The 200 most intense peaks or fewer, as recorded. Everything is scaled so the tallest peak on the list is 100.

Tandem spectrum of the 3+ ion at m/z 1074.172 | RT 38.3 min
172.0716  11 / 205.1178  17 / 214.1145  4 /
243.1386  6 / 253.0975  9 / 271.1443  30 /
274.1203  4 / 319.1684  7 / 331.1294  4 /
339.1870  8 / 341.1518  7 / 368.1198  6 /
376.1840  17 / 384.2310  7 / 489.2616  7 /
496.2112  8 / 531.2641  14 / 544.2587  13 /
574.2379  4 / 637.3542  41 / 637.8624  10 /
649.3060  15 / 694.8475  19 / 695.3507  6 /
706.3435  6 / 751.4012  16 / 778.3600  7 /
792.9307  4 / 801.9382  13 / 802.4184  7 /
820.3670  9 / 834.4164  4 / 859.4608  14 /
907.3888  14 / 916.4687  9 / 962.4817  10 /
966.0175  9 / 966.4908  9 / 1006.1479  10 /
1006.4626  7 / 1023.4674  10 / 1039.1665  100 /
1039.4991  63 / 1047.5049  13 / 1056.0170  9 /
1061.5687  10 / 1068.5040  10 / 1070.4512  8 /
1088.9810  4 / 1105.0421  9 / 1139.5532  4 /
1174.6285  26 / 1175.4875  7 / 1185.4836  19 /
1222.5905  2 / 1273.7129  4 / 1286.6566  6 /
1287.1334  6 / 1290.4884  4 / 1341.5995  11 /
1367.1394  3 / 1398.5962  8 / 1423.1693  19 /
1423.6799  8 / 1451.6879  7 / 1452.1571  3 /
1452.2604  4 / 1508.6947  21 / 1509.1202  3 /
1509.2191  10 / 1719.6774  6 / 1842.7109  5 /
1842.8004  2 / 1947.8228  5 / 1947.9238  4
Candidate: DHDKPIQQVIVDLTDGGVDYSFEC[+57.0215]IGNVS
Reliability: 50%
Other contenders: DHDKPIQQVLVDLTDGGVDYSFEC[+57.0215]IGNVS, probability 50%
Measured neutral mass: 3219.494 Da
Interpreted peaks under the best match:
GN internal	172.0716
y2	205.1178
b2	253.0975
C[+57.0215]I internal	274.1203
b3	368.1198
y4	376.1840
y5	489.2616
b4	496.2112
b9(2+)	531.2641
b11(2+)	637.3542
y6	649.3060
b6	706.3435
b13(2+)	751.4012
b14-18(2+)	792.9307
b14(2+)	801.9382
b7	834.4164
y8-18	907.3888
b17(2+)	916.4687
b8	962.4817
prec-17(3+)	1068.5040
b20(2+)	1105.0421
b21-18(2+)	1139.5532
b10	1174.6285
y10	1175.4875
b11	1273.7129
b25(2+)	1423.1693
b25(2+) isotope	1423.6799
b26(2+)	1451.6879
b27(2+)	1508.6947
y18	1947.8228

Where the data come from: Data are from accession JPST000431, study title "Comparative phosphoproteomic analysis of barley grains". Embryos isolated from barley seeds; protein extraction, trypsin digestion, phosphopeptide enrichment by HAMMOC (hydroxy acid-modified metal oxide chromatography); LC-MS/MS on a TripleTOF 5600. Sample details: organism: Hordeum vulgare; material: seed embryo; extract: phosphopeptide enrichment (HAMMOC). Enzymatic digestion was performed using trypsin. For these measurements the instrument was TripleTOF 5600.